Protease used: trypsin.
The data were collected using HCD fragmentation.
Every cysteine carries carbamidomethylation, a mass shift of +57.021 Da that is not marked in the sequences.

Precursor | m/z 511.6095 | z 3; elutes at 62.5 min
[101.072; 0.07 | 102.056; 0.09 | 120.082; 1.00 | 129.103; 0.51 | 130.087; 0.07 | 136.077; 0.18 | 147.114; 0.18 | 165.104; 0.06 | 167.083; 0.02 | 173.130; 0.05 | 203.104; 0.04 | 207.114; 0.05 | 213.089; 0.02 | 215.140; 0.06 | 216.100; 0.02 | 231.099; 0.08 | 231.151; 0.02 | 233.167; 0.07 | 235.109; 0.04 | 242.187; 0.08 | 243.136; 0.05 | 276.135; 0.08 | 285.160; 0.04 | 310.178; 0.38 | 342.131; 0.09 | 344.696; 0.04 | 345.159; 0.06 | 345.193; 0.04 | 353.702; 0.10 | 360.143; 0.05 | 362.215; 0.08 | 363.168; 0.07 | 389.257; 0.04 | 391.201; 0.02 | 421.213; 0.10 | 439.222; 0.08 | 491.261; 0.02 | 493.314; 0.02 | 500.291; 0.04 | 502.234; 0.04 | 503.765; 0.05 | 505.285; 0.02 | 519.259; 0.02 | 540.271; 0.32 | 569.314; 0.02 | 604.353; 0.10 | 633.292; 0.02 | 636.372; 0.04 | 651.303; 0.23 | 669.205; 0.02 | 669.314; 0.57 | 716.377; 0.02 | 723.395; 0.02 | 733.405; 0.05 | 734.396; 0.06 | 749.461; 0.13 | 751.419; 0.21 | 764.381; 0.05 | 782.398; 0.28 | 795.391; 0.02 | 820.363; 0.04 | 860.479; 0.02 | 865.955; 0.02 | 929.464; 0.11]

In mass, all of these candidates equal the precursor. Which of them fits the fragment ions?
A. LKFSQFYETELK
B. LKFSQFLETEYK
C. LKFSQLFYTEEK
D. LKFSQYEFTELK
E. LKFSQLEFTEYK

Answer: B

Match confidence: 99%
Fragment assignments: 147.11 (y1 +K) | 310.18 (y2 +Y) | 439.22 (y3 +E) | 540.27 (y4 +T) | 669.31 (y5 +E) | 782.40 (y6 +L) | 929.46 (y7 +F) | 242.19 (b2 +LK) | 389.26 (b3 +F) | 604.35 (b5 +SQ) | 751.42 (b6 +F) | 129.10 (y1-H2O) | 130.09 (y1-NH3) | 421.21 (y3-H2O) | 651.30 (y5-H2O) | 764.38 (y6-H2O) | 733.41 (b6-H2O) | 734.40 (b6-NH3) | 203.10 (ET-CO internal) | 207.11 (FS-CO internal) | 213.09 (ET-H2O internal) | 215.14 (LE-CO internal) | 216.10 (SQ internal) | 231.10 (ET internal) | 235.11 (FS internal) | 243.14 (LE internal) | 276.14 (QF internal) | 342.13 (ETE-H2O internal) | 345.16 (FSQ-H2O internal) | 360.14 (ETE internal) | 363.17 (FSQ internal) | 491.26 (KFSQ internal) | 101.07 (imm(Q)) | 102.06 (imm(E)) | 120.08 (imm(F)) | 136.08 (imm(Y))